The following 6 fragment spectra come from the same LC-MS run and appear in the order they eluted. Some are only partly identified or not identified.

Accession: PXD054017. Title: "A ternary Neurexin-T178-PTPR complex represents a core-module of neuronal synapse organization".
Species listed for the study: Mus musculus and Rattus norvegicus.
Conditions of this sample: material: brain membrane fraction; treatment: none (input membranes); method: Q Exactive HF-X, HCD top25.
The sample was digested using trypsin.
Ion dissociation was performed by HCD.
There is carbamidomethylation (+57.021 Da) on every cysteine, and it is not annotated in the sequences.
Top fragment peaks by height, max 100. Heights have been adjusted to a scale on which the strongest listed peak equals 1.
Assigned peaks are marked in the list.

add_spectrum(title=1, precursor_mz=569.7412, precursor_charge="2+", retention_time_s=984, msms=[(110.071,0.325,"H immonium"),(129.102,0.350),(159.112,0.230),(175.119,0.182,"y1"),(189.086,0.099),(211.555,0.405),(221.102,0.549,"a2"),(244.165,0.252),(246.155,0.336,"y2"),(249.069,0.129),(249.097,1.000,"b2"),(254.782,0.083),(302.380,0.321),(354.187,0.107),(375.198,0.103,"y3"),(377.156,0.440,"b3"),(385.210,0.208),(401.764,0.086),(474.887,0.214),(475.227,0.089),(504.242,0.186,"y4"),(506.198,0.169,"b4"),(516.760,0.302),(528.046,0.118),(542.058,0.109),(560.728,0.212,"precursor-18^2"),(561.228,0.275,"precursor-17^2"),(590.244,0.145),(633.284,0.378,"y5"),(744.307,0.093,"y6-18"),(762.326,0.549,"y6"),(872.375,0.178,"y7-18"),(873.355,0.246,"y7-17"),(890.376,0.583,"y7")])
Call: [-17.0265]-QHQEEEEAR (prob. 0.99)
Mass error: -0.7 ppm; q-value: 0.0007; Residues whose order the peaks leave open: Q1-H2

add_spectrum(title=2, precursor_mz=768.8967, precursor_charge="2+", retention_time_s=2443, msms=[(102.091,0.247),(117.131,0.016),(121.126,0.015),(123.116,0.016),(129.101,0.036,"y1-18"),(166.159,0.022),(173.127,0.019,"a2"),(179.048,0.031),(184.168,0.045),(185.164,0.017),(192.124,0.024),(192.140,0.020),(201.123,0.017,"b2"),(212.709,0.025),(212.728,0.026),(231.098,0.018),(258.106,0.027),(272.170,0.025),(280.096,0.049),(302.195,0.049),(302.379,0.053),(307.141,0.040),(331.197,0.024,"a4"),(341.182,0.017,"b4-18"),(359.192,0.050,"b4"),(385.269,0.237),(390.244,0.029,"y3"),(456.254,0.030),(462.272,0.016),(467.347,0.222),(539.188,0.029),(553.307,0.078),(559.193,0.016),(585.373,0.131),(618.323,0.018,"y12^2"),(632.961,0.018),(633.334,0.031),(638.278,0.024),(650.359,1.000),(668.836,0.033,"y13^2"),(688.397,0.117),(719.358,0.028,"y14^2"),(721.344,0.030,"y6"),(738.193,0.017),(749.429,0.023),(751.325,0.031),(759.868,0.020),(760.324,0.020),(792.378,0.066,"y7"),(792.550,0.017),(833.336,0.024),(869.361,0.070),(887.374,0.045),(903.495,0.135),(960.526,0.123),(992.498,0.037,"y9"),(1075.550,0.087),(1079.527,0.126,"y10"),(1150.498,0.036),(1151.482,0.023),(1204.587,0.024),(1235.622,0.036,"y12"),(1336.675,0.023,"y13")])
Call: VTTGVSSIASEDSRK (prob. 0.99)
Mass error: -0.2 ppm; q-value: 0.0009; Residues whose order the peaks leave open: S7-I8, S10-D12, S13-K15
Probable co-eluting peptide: GSSTEDGPGVPPPSPR, charge 2, m/z 768.87; its peaks: y2 272.170, y4 456.254, y5 553.307, y6 650.359, y7 749.429, b10 887.374, y9 903.495, y10 960.526, y11 1075.550, y12 1204.587

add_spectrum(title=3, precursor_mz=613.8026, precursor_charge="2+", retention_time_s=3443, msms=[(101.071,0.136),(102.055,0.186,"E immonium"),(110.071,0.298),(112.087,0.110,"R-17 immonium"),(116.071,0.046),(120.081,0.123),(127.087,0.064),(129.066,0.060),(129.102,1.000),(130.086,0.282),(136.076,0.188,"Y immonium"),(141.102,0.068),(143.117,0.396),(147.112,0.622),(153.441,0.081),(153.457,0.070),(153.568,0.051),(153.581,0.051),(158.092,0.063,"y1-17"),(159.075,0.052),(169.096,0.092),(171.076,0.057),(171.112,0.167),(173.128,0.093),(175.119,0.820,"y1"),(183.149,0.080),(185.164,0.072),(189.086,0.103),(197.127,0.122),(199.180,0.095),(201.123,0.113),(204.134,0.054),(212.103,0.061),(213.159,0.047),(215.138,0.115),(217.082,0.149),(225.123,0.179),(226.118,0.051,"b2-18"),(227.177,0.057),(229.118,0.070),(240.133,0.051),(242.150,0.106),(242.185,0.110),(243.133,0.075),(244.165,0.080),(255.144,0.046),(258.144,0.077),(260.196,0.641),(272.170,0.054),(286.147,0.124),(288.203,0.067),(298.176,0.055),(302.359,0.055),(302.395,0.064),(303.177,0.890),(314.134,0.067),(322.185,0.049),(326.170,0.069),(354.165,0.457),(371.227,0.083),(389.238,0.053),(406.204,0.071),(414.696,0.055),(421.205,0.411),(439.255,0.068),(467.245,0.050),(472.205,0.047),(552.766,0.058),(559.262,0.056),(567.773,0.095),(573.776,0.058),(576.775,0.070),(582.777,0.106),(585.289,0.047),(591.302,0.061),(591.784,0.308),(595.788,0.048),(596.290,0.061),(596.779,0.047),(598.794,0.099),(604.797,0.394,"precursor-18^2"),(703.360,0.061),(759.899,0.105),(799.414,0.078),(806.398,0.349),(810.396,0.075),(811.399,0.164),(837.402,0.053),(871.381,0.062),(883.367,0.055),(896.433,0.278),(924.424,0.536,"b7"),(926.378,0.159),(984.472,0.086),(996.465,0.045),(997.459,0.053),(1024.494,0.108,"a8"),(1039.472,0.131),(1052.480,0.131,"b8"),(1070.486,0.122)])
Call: KDAMYWEKR (prob. 0.55); AVYAEM[+15.9949]SRQR (prob. 0.10); none of these (prob. 0.35)

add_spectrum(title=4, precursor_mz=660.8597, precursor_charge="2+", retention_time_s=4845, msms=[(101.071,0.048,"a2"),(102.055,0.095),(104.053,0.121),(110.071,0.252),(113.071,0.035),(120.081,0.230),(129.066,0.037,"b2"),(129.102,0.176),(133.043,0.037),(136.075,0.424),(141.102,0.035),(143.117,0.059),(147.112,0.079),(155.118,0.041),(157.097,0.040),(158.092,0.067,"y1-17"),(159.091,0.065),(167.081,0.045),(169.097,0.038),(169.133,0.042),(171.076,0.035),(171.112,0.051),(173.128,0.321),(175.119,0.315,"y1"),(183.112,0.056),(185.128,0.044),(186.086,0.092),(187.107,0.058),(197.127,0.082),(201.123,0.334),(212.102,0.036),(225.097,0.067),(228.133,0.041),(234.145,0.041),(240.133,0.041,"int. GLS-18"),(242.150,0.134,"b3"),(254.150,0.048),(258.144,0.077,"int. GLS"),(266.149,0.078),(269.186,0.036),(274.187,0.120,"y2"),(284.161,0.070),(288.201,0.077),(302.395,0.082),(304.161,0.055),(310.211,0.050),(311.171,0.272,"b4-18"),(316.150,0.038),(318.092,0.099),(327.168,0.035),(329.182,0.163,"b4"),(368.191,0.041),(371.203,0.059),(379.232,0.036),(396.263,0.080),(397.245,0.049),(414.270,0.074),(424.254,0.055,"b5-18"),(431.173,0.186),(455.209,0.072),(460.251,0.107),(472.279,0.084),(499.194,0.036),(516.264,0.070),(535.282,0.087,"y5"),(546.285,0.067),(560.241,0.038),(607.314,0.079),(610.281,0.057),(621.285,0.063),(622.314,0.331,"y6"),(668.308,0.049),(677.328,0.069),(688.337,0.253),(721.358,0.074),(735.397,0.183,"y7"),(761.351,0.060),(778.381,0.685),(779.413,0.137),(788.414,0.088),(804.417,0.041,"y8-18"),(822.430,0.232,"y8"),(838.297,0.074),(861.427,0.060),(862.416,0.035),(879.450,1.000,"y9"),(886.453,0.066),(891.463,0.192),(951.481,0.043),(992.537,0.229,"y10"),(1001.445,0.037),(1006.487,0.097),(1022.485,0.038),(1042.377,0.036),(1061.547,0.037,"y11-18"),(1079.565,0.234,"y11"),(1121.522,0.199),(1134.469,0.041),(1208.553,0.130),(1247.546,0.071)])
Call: AGLSLGSISSSSVR (prob. 0.99)
Mass error: +0.3 ppm; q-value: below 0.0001; Residues whose order the peaks leave open: A1-G2
Probable co-eluting peptide: LSDDIGNFGEVR, charge 2, m/z 661.32; its peaks: b2 201.123, b3 316.150, b4 431.173, y4 460.251, y5 607.314, y6 721.358, y7 778.381, y8 891.463, y9 1006.487, y10 1121.522, y11 1208.553

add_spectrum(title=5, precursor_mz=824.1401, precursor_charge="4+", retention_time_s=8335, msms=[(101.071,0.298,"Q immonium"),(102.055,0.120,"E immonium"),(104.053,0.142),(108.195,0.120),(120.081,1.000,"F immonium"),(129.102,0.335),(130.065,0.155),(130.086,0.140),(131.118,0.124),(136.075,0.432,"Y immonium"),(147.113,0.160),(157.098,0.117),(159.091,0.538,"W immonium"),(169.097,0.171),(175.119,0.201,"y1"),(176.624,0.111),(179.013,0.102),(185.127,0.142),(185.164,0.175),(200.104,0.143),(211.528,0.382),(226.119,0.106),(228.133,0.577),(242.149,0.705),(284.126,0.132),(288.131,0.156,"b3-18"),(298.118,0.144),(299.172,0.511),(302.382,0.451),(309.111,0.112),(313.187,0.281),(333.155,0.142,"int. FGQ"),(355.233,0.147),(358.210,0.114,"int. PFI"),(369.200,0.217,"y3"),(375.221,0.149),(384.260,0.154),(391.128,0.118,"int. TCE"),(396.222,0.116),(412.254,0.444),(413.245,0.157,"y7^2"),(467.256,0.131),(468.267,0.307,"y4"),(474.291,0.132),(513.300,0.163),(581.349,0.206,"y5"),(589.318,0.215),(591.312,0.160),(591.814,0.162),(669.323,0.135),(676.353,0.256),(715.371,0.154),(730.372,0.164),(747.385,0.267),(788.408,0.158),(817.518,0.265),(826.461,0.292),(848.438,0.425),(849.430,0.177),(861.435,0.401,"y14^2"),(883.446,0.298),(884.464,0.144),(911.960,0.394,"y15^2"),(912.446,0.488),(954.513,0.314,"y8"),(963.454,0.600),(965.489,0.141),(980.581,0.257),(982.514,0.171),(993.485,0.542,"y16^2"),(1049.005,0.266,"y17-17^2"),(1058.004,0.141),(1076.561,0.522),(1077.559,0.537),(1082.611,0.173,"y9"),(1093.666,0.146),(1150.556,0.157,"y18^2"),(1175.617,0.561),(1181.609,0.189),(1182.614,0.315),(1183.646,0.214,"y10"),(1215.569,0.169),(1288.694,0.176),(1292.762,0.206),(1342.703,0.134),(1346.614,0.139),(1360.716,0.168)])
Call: GTFGQLTCEWQYTFDEFTKEPFIVHGR (prob. 0.99)
Mass error: +0.8 ppm; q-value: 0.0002; Residues whose order the peaks leave open: G1-E9, W10-Q11, F14-F17, P21-F22, H25-G26
Probable co-eluting peptide: GVAALTSDPAVQAIVLDTASDVLDK, charge 3, m/z 823.78; its peaks: y1 147.113, b2 157.098, b3 228.133, b4 299.172, y3 375.221, b5 412.254, y4 474.291, b6 513.300, y5 589.318, y6 676.353, b8 715.371, y7 747.385, y8 848.438, b10 883.446, y9 963.454, b11 982.514, y11 1175.617, b13 1181.609, y12 1288.694

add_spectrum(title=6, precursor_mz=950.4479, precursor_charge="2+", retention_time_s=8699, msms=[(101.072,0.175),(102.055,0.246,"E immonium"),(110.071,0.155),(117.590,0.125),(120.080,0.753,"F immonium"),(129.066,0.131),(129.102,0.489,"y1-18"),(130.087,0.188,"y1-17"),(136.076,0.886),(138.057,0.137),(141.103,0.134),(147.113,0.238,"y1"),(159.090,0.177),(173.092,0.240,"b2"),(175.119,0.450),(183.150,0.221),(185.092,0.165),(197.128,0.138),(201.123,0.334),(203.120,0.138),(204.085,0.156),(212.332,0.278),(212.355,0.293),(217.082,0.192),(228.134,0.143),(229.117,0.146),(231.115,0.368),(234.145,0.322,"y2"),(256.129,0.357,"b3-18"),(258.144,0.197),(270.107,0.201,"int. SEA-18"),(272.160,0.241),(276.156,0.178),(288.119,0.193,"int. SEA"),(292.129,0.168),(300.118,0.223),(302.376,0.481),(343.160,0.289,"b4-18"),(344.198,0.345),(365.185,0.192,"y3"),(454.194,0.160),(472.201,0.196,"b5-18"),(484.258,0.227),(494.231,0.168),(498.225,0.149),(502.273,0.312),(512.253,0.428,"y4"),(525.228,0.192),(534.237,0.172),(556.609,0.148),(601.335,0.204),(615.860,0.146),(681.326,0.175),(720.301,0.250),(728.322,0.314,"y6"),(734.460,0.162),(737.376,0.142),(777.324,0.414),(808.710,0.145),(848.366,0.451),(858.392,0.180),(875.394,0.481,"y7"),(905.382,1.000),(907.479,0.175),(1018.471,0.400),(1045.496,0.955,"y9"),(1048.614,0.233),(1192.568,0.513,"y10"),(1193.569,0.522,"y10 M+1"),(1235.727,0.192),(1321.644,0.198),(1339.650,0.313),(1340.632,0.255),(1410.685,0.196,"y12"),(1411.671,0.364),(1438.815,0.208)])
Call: ATTSEAFFGIFSEFMSK (prob. 0.99)
Mass error: +2.7 ppm; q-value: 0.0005; Residues whose order the peaks leave open: A1-T2, T3-E5, A6-F7, G9-I10, S12-E13